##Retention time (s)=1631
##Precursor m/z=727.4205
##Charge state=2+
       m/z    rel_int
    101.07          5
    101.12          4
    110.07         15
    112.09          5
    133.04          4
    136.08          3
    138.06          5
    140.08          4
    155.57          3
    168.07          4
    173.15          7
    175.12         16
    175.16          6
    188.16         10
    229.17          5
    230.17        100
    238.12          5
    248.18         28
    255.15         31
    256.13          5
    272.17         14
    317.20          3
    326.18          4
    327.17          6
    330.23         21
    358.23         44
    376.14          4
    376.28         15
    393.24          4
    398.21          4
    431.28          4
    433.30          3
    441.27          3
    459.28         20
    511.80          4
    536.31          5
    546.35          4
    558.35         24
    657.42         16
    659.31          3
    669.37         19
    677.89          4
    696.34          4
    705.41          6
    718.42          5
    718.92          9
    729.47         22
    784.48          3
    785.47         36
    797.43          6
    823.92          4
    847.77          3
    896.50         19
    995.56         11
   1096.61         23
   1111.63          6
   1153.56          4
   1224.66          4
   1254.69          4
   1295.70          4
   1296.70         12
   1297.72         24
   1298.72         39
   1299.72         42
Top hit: (+229.16)-QTVVQPTGAAPR - very high, 99%
Formula: C60[13C]4H109N18[15N]O19
Explained intensity: 58%
Protein's organism: Oreochromis niloticus
Observed mass: 1452.826 Da
Matched peaks:
| m/z | ion |
|---|---|
| 101.07 | imm(Q) |
| 112.09 | imm(R-NH3) |
| 175.12 | y1+ |
| 230.17 | cleaved tag |
| 238.12 | PTG-H2O internal |
| 255.15 | y2-NH3+ |
| 256.13 | PTG internal |
| 272.17 | y2+ |
| 326.18 | y3-NH3+ |
| 327.17 | QPT internal |
| 330.23 | a1+ |
| 358.23 | b1+ |
| 398.21 | PTGAA internal |
| 431.28 | a2+ |
| 441.27 | b2-H2O+ |
| 459.28 | b2+ |
| 558.35 | b3+ |
| 657.42 | b4+ |
| 669.37 | y7+ |
| 718.42 | parent-H2O++ |
| 785.47 | b5+ |
| 797.43 | y8+ |
| 896.50 | y9+ |
| 995.56 | y10+ |
| 1096.61 | y11+ |
| 1111.63 | b9+ |

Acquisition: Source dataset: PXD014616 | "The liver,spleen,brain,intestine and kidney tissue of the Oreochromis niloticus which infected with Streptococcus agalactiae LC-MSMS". The sample comes from Oreochromis niloticus niloticus. Conditions of this sample: fraction: 5. Proteins were cut into peptides with trypsin. Acquired on Q Exactive with HCD.